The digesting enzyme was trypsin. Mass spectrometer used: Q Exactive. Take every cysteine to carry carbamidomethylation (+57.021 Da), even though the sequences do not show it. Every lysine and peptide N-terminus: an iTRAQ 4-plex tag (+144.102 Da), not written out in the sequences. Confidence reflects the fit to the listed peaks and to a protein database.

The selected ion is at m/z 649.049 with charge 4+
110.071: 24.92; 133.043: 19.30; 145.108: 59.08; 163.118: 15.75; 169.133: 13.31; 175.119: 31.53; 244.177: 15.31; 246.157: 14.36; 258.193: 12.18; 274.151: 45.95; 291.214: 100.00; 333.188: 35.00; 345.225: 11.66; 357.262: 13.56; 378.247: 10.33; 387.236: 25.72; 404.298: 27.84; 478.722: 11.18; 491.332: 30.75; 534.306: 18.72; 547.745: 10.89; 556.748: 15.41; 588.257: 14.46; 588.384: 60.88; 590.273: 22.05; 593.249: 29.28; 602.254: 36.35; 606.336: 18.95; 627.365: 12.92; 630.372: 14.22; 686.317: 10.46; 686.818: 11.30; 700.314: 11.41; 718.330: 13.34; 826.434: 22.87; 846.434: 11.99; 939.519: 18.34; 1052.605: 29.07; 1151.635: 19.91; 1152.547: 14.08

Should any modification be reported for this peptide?
None to report.

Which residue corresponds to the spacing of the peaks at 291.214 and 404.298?
They sit 113.084 apart, and that matches leucine or isoleucine (L/I) (residue mass 113.084).

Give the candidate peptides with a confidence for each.
IGCDQHTSCPVGQTCCPSLK
Match confidence: 0.99

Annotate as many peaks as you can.
ion	m/z
Imm-H	110.07
Imm-C(cam)	133.04
tag ion	145.11
b1	258.19
y1	291.21
y2	404.30
b7++	478.72
y3	491.33
y4	588.38
b4	590.27
b9-H2O++	593.25
b9++	602.25
b11++	700.31
b5	718.33

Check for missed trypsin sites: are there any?
No, none.

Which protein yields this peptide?
Progranulin (Grn, P28798), residues 440 to 459.